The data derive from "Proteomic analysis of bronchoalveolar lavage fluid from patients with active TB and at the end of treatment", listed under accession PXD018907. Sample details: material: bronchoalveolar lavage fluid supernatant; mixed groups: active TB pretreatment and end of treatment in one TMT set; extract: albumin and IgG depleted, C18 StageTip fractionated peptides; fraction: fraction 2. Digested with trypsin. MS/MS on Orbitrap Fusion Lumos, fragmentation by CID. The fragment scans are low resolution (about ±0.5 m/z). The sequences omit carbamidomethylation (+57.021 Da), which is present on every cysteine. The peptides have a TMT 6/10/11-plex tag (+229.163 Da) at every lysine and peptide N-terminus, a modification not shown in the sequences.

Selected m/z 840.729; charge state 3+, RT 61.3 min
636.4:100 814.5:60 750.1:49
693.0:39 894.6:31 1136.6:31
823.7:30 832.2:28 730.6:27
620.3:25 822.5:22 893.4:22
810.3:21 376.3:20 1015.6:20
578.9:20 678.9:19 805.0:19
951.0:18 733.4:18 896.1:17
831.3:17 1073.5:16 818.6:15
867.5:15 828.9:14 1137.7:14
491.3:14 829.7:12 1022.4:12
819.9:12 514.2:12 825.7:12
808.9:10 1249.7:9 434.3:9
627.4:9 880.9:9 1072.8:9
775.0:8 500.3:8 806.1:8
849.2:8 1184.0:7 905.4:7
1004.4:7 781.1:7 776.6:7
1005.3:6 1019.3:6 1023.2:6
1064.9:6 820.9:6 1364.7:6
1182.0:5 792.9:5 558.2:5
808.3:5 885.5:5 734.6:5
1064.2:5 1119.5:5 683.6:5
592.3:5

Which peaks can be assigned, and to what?
376.3: y1; 434.3: b7(2+); 491.3: y2; 514.2: b8(2+); 558.2: b4; 578.9: b9(2+); 620.3: y3; 627.4: b10-H2O(2+); 636.4: b10(2+); 693.0: b11(2+) or y15(3+); 733.4: y4; 734.6: y4+i; 750.1: b12(2+); 814.5: b13(2+); 818.6: y11-H2O(2+); 867.5: b7; 885.5: b14-H2O(2+); 893.4: y5; 894.6: b14(2+); 896.1: y12(2+); 951.0: b15(2+); 1015.6: b16(2+); 1022.4: y6; 1023.2: y6+i; 1072.8: b17(2+); 1119.5: y7-NH3; 1136.6: y7; 1137.7: y7+i; 1249.7: y8; 1364.7: y9

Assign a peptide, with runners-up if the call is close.
  ASGLGDHCEDINECLEDK, firm, 99%

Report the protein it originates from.
Latent-transforming growth factor beta-binding protein 1 (LTBP1, Q14766), residues 1152 to 1169.

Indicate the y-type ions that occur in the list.
y1, y2, y3, y4, y5, y6, y7, y8, y9 and y12.